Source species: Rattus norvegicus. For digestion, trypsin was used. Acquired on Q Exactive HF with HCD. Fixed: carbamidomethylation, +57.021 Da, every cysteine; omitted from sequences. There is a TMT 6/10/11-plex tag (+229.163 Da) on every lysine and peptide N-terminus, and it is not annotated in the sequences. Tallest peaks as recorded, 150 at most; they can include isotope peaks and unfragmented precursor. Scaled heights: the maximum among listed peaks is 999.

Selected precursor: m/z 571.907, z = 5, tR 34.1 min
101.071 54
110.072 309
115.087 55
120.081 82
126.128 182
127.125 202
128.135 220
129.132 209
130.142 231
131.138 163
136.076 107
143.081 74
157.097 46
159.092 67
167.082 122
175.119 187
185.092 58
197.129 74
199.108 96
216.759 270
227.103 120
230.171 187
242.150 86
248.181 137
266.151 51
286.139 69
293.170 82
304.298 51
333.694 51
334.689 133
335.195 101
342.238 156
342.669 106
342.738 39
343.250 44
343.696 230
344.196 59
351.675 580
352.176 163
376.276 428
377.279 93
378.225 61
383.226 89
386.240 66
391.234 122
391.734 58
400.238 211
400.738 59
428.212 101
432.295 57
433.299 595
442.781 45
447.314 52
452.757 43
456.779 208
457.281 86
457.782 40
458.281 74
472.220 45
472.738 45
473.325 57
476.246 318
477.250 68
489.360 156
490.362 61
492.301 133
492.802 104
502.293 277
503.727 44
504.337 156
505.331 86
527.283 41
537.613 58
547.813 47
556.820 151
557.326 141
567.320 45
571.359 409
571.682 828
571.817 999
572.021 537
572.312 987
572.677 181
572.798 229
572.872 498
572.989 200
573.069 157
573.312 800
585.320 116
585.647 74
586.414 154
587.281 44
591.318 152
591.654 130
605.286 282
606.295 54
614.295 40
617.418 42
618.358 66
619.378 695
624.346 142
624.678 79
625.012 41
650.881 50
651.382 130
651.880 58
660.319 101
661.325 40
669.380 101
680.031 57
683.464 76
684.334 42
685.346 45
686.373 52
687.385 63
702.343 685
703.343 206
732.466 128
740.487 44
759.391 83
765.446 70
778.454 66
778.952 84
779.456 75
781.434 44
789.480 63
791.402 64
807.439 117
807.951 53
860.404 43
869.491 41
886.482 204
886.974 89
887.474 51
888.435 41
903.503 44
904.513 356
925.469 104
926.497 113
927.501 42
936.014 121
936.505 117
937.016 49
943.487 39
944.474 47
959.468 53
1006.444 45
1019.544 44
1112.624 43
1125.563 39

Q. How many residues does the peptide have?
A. 24 amino acid residues.

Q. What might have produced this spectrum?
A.
1) AFHTLLAEPGRPHDVPSVPETAER [confident]

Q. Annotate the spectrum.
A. y6 at 702.343, y6^2 at 351.675, y4 at 476.246, H immonium at 110.072, y5 at 605.286, reporter at 130.142, b4^2 at 343.696, reporter at 128.135, b5^2 at 400.238, reporter at 129.132, b6^2 at 456.779, y6 isotope at 703.343, b14^2 at 886.482, reporter at 127.125, y1 at 175.119, tag ion at 230.171, reporter at 126.128, reporter at 131.138, y6^2 isotope at 352.176, b14^3 at 591.318, b8^2 at 556.820, b15^3 at 624.346, b8^2 isotope at 557.326, b7^2 at 492.301, b4-H2O^2 at 334.689, b14^3 isotope at 591.654, b5-H2O^2 at 391.234, b15^2 at 936.014, y6-H2O^2 at 342.669, b7^2 isotope at 492.802, y12-NH3^2 at 660.319, b6^2 isotope at 457.281, F immonium at 120.081, b3^2 at 293.170, b15^3 isotope at 624.678, y4 isotope at 477.250, b5^2 isotope at 400.738, b4^2 isotope at 344.196, b5-H2O^2 isotope at 391.734, b4 at 686.373, b8-H2O^2 at 547.813, b3-H2O at 567.320, y5-H2O at 587.281, b17-NH3^2 at 1019.544, b8 at 1112.624, y6-H2O at 684.334, y8 at 888.435, b15^3 2nd isotope at 625.012, b6^2 2nd isotope at 457.782